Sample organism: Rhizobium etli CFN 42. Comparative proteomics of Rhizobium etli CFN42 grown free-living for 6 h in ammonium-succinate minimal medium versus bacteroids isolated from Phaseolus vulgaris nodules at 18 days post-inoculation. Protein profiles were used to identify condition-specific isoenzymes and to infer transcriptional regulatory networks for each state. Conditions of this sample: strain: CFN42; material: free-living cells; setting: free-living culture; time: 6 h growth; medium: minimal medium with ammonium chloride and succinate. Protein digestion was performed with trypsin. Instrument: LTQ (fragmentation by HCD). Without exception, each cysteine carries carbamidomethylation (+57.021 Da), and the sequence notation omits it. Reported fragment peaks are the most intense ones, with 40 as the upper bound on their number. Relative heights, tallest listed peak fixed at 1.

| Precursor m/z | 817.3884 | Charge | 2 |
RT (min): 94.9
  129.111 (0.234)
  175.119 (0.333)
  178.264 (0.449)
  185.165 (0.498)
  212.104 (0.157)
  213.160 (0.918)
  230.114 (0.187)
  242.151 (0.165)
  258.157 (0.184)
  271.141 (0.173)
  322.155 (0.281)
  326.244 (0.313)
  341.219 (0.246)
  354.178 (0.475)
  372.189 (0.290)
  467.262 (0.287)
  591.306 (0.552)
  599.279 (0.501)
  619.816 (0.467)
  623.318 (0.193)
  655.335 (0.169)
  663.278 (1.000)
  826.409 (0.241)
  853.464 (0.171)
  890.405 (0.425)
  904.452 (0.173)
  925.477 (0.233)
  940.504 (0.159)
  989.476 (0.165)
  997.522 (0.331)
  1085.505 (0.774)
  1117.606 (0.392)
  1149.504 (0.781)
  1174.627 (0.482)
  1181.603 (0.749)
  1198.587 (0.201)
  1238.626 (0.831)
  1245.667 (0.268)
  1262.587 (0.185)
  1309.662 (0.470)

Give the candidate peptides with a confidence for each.
1. AAQTICVNIPEDM[+15.9949]R, high, 99%

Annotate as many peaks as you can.
175.119 y(1), 258.157 y(2)-CH4SO, 271.141 b(3), 322.155 y(2), 354.178 b(4)-H2O, 372.189 b(4), 467.262 b(5)-H2O, 599.279 y(5)-CH4SO, 663.278 y(5), 826.409 y(7)-CH4SO, 890.405 y(7), 925.477 y(8)-CH4SO, 989.476 y(8), 1085.505 y(9)-CH4SO, 1149.504 y(9), 1198.587 y(10)-CH4SO, 1262.587 y(10)

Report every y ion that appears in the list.
y1, y2, y5, y7, y8, y9 and y10.